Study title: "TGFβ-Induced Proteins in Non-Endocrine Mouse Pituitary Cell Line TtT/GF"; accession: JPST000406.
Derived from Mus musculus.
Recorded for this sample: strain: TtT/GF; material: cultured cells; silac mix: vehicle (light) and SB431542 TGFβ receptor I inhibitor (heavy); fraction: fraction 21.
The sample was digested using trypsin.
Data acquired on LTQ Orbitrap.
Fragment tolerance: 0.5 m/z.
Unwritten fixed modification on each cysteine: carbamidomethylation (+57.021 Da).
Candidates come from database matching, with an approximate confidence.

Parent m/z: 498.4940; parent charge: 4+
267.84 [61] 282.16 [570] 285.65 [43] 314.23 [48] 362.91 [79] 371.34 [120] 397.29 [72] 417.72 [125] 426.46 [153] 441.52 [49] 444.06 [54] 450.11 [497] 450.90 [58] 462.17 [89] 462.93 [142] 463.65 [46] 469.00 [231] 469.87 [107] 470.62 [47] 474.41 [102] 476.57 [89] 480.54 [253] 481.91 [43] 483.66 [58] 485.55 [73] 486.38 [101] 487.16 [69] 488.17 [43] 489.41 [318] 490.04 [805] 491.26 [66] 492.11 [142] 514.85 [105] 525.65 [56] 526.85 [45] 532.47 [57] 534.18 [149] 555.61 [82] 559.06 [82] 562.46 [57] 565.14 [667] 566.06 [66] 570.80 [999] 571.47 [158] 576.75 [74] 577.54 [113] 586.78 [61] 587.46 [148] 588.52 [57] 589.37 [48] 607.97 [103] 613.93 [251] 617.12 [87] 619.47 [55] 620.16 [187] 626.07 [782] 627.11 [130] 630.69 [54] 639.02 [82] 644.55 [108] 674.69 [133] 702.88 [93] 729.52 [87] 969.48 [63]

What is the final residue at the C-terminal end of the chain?
That is arginine (R).

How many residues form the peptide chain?
The peptide is 17 residues long.

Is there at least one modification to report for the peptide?
Yes, list a heavy SILAC label on K1 and a heavy SILAC label on R17.

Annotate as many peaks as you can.
b15 3+ 570.80 | y11 2+ 626.07 | y2 282.16 | b3 or y12 3+ 450.11 | y4 534.18 | b4 587.46 | y12 2+ 674.69 | y11 3+ 417.72 | b6 2+ 371.34 | y10 2+ 577.54 | y14 3+ 514.85 | y13 2+ 702.88 | b13 2+ 729.52 | b12-H2O 2+ 639.02 | b10 2+ 555.61 | y3 397.29 | b4 M+1 588.52

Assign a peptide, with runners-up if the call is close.
- K[+6.0201]EWHGPPSQGPSYHDTR[+6.0201], 99%

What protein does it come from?
SAFB-like transcription modulator (Sltm, Q8CH25), residues 963 to 979.